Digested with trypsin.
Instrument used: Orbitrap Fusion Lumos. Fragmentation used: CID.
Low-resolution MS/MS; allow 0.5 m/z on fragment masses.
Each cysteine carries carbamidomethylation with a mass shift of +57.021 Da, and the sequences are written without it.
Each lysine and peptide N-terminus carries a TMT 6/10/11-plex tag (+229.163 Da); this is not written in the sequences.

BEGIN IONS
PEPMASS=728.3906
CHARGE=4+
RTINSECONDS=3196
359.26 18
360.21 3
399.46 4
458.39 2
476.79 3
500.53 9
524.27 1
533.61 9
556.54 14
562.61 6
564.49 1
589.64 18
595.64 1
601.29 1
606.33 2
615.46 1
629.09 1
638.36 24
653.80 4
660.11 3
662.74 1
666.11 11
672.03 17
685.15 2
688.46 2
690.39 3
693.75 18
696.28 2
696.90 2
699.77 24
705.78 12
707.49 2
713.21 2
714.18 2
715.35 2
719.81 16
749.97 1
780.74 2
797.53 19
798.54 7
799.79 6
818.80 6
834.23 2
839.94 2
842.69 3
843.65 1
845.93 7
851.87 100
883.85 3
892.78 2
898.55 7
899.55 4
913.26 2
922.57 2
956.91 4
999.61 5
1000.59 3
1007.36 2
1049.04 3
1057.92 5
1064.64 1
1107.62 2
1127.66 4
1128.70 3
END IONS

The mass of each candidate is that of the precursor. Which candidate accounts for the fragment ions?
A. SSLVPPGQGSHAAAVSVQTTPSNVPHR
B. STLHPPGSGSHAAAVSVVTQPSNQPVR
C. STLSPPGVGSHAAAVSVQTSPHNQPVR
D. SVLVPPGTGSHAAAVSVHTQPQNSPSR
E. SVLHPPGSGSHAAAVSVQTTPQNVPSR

E = SVLHPPGSGSHAAAVSVQTTPQNVPSR. b and y ions matched in the spectrum: 4 for A, 14 for B, 6 for C, 7 for D and 30 for E.

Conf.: secure
Ion assignments: y3 (359.26); y3 iso1 (360.21); y9^2 or b14^3 (500.53); b15^3 (533.61); b18^3 (638.36); b19^3 (672.03); b20^3 or b13-H2O^2 (705.78); y7 (797.53); y7 iso1 (798.54); b24^3 (851.87); b17^2 (892.78); y8 (898.55); y9 (999.61); y9 iso1 (1000.59); y10 (1127.66); y10 iso1 (1128.70)